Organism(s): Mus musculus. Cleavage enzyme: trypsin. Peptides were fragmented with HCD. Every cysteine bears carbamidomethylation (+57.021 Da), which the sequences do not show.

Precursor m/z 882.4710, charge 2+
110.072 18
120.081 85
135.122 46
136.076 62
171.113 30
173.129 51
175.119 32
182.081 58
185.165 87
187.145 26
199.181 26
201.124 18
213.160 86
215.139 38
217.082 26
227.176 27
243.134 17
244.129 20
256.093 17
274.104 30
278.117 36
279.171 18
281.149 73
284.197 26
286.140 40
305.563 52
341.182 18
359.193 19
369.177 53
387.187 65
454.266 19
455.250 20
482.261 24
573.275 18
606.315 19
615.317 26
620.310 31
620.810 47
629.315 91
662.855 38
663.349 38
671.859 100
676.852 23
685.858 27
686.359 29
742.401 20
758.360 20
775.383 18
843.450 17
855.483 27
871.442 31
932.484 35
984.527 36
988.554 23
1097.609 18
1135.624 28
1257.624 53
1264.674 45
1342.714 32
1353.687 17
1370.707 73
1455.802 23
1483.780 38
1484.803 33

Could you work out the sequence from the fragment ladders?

A neutral mass of 1762.927 Da follows from the precursor at m/z 882.4710 with charge 2+.

y ions: C-terminus first, starting mass water plus a proton (19.018):
y1 182.081: +163.063 = Y
y2 281.149: +99.068 = V
y ion 988.554: +707.405 = an unread stretch
y ion 1135.624: +147.070 = F
y ion 1264.674: +129.050 = E
From the last y ion to the whole peptide (MH+): 499.26 = an unread stretch

b series read N-terminus first; origin at a proton (1.007):
b2 171.113: +170.106 = possibly A + V, or G + L/I
b3 286.140: +115.027 = D
b4 387.187: +101.047 = T
b6 629.315: +242.128 = possibly E + L/I, or K + N
b8 932.484: +303.169 = possibly F + R
b ion 1257.624: +325.140 = an unread stretch
b ion 1370.707: +113.083 = L/I
b ion 1483.780: +113.073 = L/I
Going from the last b ion to the whole peptide (MH+ minus water): 262.14 = possibly V + Y

Across the two ladders, b 387.187 to the complement of y 1264.674: 113.08 = L/I
Across the two ladders, b 932.484 to the complement of y 988.554: 156.10 = R

These singly charged ions give only part of the sequence: (170.106 Da)DTLEFR(325.140 Da)LLVY. L stands for leucine or isoleucine, which have the same mass.

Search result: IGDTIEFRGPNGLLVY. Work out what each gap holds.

170.106 Da is IG, whose residues add up to 170.106.
325.140 Da is GPNG, whose residues add up to 325.139.
The peptide's calculated mass is 1762.925 Da.

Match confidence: very strong, 99%
Assignments: F immonium at 120.081, Y immonium at 136.076, b2 at 171.113, y1 at 182.081, int(LV-28) at 185.165, int(TI-28) at 187.145, int(LL-28) at 199.181, int(LV) at 213.160, int(TI) at 215.139, int(DT) at 217.082, int(LL) at 227.176, int(IE) at 243.134, int(GDT-18) at 256.093, int(GDT) at 274.104, y2 at 281.149, int(GLL) at 284.197, b3 at 286.140, a4 at 359.193, b4-18 at 369.177, b4 at 387.187, b5-18 at 482.261, b12-18^2 at 620.310, b12-18^2 isotope at 620.810, b6 at 629.315, b13-18^2 at 676.852, b13^2 at 685.858, b13^2 isotope at 686.359, b14^2 at 742.401, b8 at 932.484, y9 at 988.554, y10 at 1135.624, b12 at 1257.624, y11 at 1264.674, a13 at 1342.714, b13-17 at 1353.687, b13 at 1370.707, a14 at 1455.802, b14 at 1483.780